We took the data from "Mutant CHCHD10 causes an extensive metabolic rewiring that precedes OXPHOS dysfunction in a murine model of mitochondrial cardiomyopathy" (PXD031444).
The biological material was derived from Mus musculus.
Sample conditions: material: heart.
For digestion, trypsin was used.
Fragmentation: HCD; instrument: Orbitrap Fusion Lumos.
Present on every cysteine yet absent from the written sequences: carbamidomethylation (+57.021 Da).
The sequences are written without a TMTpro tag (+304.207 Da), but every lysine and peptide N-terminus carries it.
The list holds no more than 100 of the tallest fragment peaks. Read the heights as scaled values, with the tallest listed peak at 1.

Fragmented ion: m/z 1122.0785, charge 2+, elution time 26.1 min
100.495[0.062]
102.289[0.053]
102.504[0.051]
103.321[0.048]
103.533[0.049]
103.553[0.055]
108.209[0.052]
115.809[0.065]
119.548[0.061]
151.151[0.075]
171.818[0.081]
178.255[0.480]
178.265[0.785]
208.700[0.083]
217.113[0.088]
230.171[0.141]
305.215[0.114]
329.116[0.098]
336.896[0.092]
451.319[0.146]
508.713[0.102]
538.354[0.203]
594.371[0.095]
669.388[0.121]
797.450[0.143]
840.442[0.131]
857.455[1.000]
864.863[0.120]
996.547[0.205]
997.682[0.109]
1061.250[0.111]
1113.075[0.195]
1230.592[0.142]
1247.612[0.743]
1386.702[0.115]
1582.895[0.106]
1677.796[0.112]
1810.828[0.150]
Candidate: RHSGDFGADAQGAMSK [90%]
PTMs: only the fixed ones; Molecular formula: C82[13C]14H153N25[15N]4O30S; Precursor error: +0.6 ppm; Backbone bonds with an ion: 6 of 15; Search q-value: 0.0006; Measured neutral mass: 2242.142 Da
Ions assigned: 451.319: y1, 538.354: y2, 669.388: y3, 797.450: y5, 996.547: y7, 1386.702: y11, 857.455: b5, 1247.612: b9, 1230.592: b9-NH3, 1113.075: precursor-H2O++, 305.215: intact tag